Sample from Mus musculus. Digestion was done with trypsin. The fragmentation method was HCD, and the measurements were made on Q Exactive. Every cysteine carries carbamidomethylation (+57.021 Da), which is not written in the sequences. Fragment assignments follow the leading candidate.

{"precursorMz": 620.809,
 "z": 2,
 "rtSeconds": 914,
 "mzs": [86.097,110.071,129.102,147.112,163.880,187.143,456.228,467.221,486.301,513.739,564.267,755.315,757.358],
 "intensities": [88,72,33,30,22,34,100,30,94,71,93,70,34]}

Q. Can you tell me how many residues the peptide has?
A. Residue count: 9.

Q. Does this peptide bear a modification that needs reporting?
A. Yes. Present: a diglycine remnant of ubiquitin on K8.

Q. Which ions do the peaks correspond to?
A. L/I immonium (86.097), H immonium (110.071), y1-H2O (129.102), y1 (147.112), a2 (187.143), y6^2 (456.228), b4 (467.221), y3 (486.301), y7^2 (513.739), y8^2 (564.267), b6 (755.315), y5-NH3 (757.358)

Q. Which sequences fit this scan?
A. ITDHQCPK[GG]K
Chance of being right: 98%
Close rivals: nothing close